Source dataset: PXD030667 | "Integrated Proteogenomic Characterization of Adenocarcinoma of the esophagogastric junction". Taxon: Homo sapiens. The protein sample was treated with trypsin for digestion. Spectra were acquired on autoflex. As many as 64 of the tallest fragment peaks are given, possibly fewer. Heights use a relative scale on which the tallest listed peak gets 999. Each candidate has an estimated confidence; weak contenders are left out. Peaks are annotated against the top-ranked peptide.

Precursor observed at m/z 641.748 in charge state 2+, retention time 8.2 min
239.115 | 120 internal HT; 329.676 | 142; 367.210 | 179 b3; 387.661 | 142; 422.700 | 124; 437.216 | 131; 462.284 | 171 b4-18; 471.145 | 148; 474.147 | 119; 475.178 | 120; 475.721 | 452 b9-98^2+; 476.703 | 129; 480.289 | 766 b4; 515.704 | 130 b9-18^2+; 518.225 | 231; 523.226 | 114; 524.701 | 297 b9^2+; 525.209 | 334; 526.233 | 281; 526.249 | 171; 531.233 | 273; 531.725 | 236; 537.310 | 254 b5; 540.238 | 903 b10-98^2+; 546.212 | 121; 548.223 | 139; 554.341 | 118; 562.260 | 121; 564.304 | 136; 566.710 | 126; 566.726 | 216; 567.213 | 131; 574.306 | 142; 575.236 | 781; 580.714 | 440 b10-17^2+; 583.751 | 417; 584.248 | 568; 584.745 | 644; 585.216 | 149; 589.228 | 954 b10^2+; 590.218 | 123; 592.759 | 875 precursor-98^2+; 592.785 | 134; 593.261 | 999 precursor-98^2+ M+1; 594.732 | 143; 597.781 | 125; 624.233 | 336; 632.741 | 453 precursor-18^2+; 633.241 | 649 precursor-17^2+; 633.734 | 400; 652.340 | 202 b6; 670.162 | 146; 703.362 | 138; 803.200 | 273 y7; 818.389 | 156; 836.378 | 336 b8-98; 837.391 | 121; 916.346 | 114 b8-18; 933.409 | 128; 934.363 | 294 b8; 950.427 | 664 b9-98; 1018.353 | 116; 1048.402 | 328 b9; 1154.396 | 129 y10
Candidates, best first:
1. KHTLGDS(ph)DNES, probability 0.99
Modified residues: phosphorylation on S7
Molecular formula: C47H76N15O25P
Calculated mass: 1281.4874 Da
Bond coverage: 8 of 10
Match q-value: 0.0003
Protein match: Ferritin heavy chain (FTH1, P02794)
Protein positions: 173-183
Species: Homo sapiens
Neutral mass: 1281.481 Da
Peptide ends: one end was not made by the enzyme